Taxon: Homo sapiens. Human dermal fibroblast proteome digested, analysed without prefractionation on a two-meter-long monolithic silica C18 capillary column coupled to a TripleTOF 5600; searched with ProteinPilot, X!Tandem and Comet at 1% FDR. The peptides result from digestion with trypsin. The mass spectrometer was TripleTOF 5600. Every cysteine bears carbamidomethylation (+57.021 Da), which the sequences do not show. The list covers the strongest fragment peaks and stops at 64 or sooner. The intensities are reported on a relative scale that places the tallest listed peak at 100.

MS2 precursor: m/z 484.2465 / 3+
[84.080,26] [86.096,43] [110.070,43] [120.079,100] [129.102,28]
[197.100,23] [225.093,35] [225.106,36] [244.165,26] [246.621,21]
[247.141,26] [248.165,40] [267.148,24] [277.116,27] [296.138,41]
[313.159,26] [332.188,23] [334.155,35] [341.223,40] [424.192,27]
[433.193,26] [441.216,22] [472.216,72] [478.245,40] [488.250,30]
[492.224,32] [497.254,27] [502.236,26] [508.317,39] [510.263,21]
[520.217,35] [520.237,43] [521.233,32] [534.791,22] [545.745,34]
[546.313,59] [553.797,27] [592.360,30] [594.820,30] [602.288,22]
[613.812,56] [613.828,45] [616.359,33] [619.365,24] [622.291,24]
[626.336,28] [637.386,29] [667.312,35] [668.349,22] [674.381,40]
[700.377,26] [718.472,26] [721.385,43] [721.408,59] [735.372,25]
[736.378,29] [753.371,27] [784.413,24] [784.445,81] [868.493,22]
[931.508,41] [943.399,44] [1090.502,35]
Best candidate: SHSAHFFEFLTK (confidence 99%)
Modified residues: none | Calculated monoisotopic mass: 1449.7041 Da | Mass error: +9.3 ppm | Backbone bonds with an ion: 7 of 11 | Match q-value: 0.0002 | Neutral mass: 1449.718 Da | Order not shown by the fragments: S1-H2, S3-A4, F7-E8, T11-K12
Matched peaks: y2 +TK = 248.17, y4 +FL = 508.32, y6 +FE = 784.41, y7 +F = 931.51, y8++ +H = 534.79, y10++ +SA = 613.81, b5 = 520.22, b6 +F = 667.31, b6++ = 334.16, b8 +FE = 943.40, b8++ = 472.22, b9 +F = 1090.50, b9++ = 545.75, b10++ +L = 602.29, y1-H2O = 129.10, a2 = 197.10, precursor-H2O+++ = 478.25, internal-HSA = 296.14, internal-FFE = 424.19, imm(L/I) = 86.10, imm(H) = 110.07, imm(F) = 120.08